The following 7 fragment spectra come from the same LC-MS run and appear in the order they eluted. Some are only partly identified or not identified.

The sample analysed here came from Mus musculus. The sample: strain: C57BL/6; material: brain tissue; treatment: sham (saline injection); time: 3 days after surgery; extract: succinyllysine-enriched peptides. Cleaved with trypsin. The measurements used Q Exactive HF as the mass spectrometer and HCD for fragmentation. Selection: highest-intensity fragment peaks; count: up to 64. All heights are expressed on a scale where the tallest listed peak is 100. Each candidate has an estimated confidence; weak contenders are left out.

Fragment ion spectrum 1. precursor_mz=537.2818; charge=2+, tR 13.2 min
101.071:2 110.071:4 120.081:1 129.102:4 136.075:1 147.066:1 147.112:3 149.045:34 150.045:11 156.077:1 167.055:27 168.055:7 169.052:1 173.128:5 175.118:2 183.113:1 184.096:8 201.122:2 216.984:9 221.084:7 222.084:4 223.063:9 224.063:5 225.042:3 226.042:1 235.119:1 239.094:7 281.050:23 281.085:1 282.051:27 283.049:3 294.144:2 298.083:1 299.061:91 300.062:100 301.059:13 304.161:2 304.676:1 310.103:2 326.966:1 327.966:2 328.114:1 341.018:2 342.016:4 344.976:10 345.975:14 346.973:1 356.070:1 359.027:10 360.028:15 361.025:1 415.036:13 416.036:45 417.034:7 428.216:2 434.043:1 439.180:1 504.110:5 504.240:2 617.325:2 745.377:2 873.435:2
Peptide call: SLQQLAEER (75%) / something unlisted (25%)
What each peak is: [(175.118, "y1"), (304.161, "y2"), (504.240, "y4"), (617.325, "y5"), (745.377, "y6"), (873.435, "y7"), (201.122, "b2"), (428.216, "y7-H2O^2"), (183.113, "b2-H2O"), (173.128, "a2"), (101.071, "imm(Q)")]

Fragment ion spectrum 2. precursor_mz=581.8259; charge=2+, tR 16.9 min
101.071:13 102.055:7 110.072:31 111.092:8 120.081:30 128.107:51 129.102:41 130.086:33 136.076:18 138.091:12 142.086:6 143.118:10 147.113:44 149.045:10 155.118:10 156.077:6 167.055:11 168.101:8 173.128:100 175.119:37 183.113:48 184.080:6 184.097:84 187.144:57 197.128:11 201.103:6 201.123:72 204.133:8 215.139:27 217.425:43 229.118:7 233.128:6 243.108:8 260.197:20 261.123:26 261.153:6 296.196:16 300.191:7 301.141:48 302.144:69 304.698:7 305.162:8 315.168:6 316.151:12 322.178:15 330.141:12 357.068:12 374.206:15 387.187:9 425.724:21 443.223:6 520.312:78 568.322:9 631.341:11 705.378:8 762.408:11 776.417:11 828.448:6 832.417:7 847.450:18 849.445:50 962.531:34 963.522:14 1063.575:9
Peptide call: VTLSNQPYIK (99%)
What each peak is: [(147.113, "y1"), (260.197, "y2"), (520.312, "y4"), (762.408, "y6"), (849.445, "y7"), (962.531, "y8"), (1063.575, "y9"), (201.123, "b2"), (129.102, "y1-H2O"), (130.086, "y1-NH3"), (631.341, "y5-NH3"), (832.417, "y7-NH3"), (183.113, "b2-H2O"), (296.196, "b3-H2O"), (173.128, "a2"), (315.168, "int LSN"), (330.141, "int SNQ"), (374.206, "int PYI"), (443.223, "int LSNQ"), (101.071, "imm(Q)"), (136.076, "imm(Y)")]

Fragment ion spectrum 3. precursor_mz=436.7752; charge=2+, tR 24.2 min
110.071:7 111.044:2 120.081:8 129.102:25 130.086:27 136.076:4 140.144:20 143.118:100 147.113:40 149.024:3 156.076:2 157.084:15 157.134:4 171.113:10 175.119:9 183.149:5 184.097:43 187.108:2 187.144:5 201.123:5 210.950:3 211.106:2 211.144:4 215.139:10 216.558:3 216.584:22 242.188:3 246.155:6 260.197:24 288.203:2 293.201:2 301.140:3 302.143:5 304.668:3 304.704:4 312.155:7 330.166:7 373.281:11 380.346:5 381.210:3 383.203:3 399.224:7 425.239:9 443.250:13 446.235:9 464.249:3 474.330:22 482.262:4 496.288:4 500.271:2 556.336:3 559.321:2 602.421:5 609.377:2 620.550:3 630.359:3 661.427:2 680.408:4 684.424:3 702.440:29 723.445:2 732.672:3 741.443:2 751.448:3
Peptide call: GLK(succ)TLLK (85%) / something unlisted (15%)
What each peak is: [(147.113, "y1"), (260.197, "y2"), (373.281, "y3"), (474.330, "y4"), (702.440, "y5"), (171.113, "b2"), (399.224, "b3"), (500.271, "b4"), (129.102, "y1-H2O"), (130.086, "y1-NH3"), (242.188, "y2-H2O"), (684.424, "y5-H2O"), (381.210, "b3-H2O"), (482.262, "b4-H2O"), (143.118, "a2"), (187.144, "int TL-CO"), (215.139, "int TL"), (312.155, "int K(succ)T-H2O"), (330.166, "int K(succ)T"), (425.239, "int LK(succ)T-H2O"), (443.250, "int LK(succ)T"), (556.336, "int LK(succ)TL")]

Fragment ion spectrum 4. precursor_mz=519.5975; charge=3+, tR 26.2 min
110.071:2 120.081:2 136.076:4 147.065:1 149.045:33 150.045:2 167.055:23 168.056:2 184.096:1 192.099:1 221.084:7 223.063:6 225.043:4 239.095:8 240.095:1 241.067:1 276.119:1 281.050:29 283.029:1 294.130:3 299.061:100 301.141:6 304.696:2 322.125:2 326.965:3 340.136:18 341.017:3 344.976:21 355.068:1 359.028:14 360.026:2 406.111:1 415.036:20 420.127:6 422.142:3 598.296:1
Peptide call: ALEHFPMLQKDK(succ) (25%) / something unlisted (75%)
What each peak is: [(598.296, "b5"), (301.141, "y4-NH3^2"), (110.071, "imm(H)"), (120.081, "imm(F)")]

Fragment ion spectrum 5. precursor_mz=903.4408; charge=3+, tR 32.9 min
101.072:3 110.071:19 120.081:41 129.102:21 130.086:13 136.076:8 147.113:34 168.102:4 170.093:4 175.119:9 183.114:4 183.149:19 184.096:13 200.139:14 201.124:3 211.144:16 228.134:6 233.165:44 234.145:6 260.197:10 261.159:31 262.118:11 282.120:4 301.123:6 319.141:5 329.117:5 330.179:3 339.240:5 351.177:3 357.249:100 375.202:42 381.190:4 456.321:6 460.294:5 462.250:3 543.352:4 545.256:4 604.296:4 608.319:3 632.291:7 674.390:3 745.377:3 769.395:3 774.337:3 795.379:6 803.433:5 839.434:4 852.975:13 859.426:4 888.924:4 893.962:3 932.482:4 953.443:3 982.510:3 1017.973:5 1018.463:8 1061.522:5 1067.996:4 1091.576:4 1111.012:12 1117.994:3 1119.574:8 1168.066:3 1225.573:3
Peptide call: none found

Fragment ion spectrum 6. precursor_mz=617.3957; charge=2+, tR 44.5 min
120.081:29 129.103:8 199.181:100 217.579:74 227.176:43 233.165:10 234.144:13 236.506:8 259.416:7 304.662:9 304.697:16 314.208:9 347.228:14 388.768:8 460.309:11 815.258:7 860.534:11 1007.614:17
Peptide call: ILFSSLILISK (90%)
What each peak is: [(234.144, "y2"), (347.228, "y3"), (460.309, "y4"), (860.534, "y8"), (1007.614, "y9"), (227.176, "b2"), (129.103, "y1-H2O"), (199.181, "a2"), (314.208, "int SLI"), (120.081, "imm(F)")]

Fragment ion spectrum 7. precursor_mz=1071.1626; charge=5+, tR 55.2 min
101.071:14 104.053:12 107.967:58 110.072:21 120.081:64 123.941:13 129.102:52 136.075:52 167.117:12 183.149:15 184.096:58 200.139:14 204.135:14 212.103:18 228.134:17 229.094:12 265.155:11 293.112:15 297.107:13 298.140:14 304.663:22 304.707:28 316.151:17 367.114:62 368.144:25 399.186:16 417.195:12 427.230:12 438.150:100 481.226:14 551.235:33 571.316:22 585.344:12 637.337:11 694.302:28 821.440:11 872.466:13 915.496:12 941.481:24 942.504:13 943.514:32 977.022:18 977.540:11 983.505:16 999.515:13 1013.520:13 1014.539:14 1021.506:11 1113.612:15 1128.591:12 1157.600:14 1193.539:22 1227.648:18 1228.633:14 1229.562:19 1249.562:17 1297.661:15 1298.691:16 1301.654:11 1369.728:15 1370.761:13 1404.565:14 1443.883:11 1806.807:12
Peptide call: no confident match